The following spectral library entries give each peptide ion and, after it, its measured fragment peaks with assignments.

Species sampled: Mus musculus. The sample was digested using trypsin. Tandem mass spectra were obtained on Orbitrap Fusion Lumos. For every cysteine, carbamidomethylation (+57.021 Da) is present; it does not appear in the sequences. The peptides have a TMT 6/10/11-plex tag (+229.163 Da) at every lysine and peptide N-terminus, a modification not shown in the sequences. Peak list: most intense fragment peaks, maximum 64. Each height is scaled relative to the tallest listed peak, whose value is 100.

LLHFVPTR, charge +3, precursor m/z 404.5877
> 456.339 <100> = b2
> 343.255 <85> = b1
> 120.081 <77> = imm F
> 230.171 <45> = cleaved tag
> 373.220 <39> = y3
> 175.119 <39> = y1
> 315.260 <27> = a1
> 356.193 <20> = y3-NH3
> 593.398 <20> = b3
> 428.344 <16> = a2
> 472.288 <15> = y4
> 619.357 <14> = y5
> 248.181 <13>
> 259.141 <11> = y2-NH3
> 565.403 <11> = a3
> 297.203 <9> = b3++
> 199.108 <9> = int PT
> 158.093 <8> = y1-NH3
> 171.113 <8> = int PT-CO
> 283.205 <7>
> 219.150 <6>
> 276.167 <6> = y2
> 311.183 <6>
> 216.135 <5>
> 355.210 <5> = y3-H2O
> 342.271 <5>
> 171.138 <4>
> 187.114 <4> = y3++
> 149.060 <4>
> 275.208 <4>
> 455.336 <3>
> 329.194 <3>
> 144.077 <3>
> 338.183 <3>
> 181.098 <3> = int PT-H2O
> 313.188 <3>
> 455.262 <3> = y4-NH3
> 257.140 <3> = int HF-CO
> 173.150 <2>
> 188.160 <2>
> 360.282 <2>
> 366.193 <2>
> 376.276 <2>
> 176.160 <2>
> 285.135 <2> = int HF
> 312.167 <2>
> 356.740 <2>
> 342.252 <2>
> 412.349 <2>
> 198.124 <2>
> 197.129 <2> = int VP
> 241.130 <2>
> 217.118 <2>
> 269.125 <2>
> 223.156 <1> = int LH-CO
> 303.224 <1>
> 136.076 <1>
> 140.082 <1>
> 319.703 <1>
> 289.208 <1>
> 175.157 <1>
> 169.134 <1> = int VP-CO
> 251.150 <1> = int LH
> 215.114 <1>
Confidence in the match: 99%

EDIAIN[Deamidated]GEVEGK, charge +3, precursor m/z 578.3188
> 658.362 <100> = b4
> 433.298 <77> = y2
> 562.341 <73> = y3
> 474.240 <52> = b2
> 587.324 <51> = b3
> 771.446 <31> = b5
> 661.409 <21> = y4
> 376.276 <21> = y1
> 230.170 <18> = cleaved tag
> 302.099 <18> = int N[Deamidated]GE
> 943.494 <13> = b7
> 1072.536 <11> = b8
> 544.330 <10> = y3-H2O
> 630.367 <10> = a4
> 886.471 <8> = b6
> 173.056 <8> = int N[Deamidated]G
> 201.123 <8> = int DI-CO
> 145.061 <8> = int N[Deamidated]G-CO
> 559.329 <8> = a3
> 183.113 <6>
> 175.119 <6>
> 359.213 <6> = b1
> 229.118 <6> = int DI
> 356.072 <5>
> 285.010 <5>
> 962.501 <5> = y7
> 1044.540 <4> = a8
> 355.070 <4>
> 120.081 <4>
> 299.061 <4>
> 217.153 <4> = y2++
> 274.104 <4>
> 743.451 <4> = a5
> 187.072 <4> = int GE
> 276.167 <4>
> 149.060 <3>
> 284.088 <3> = int N[Deamidated]GE-H2O
> 136.076 <3>
> 369.177 <3>
> 121.029 <3>
> 790.453 <3> = y5
> 141.066 <3>
> 329.684 <3>
> 355.164 <3>
> 915.496 <2> = a7
> 169.061 <2> = int GE-H2O
> 188.642 <2> = y1++
> 473.236 <2> = y7-NH3++
> 215.139 <2>
> 221.085 <2>
> 176.160 <2>
> 248.181 <2>
> 211.108 <2>
> 1522.482 <2>
> 657.357 <2>
> 546.240 <2>
> 141.593 <2>
> 614.372 <2>
> 676.999 <2>
> 432.257 <2>
> 401.167 <2> = int N[Deamidated]GEV
> 345.977 <2>
> 182.556 <2>
> 1359.333 <2>
Confidence in the match: 99%

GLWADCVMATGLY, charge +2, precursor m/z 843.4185
> 932.451 <100> = b6
> 772.421 <91> = b5
> 841.442 <79>
> 586.356 <61> = b3
> 1031.520 <50> = b7
> 400.277 <43> = b2
> 657.394 <42> = b4
> 904.456 <39> = a6
> 1003.525 <23> = a7
> 182.082 <21> = y1
> 143.118 <20> = int GL-CO
> 230.171 <19> = cleaved tag
> 133.043 <18> = imm C(cam)
> 421.225 <16>
> 372.282 <15> = a2
> 212.103 <14> = int ATG-H2O
> 136.076 <14> = imm Y
> 558.361 <12> = a3
> 287.192 <12> = b1
> 256.093 <11>
> 329.201 <11>
> 1162.561 <10> = b8
> 286.123 <10>
> 940.510 <10>
> 386.714 <10>
> 133.061 <9>
> 185.056 <8>
> 155.082 <8> = int AT-H2O
> 295.166 <8> = y2
> 159.077 <7> = int TG
> 187.072 <7> = int AD
> 165.055 <7>
> 528.335 <7>
> 276.065 <7> = int DC
> 272.161 <6> = int TGL
> 175.090 <6> = int MA-CO
> 203.085 <6> = int MA
> 789.447 <5>
> 171.113 <5> = int GL
> 315.203 <5>
> 395.227 <5>
> 376.277 <5>
> 306.690 <5>
> 232.112 <5> = int CV-CO
> 629.399 <4> = a4
> 293.682 <4>
> 347.103 <4> = int ADC
> 173.092 <4> = int AT
> 203.122 <3>
> 329.240 <3>
> 260.107 <3> = int CV
> 230.114 <3> = int ATG
> 674.420 <3>
> 1233.596 <3> = b9
> 470.758 <3>
> 700.436 <3>
> 912.516 <3>
> 141.066 <3> = int TG-H2O
> 1134.561 <3> = a8
> 973.505 <2>
> 466.729 <2>
> 159.092 <2> = imm W
> 258.127 <2>
> 447.756 <2>
Confidence in the match: 99%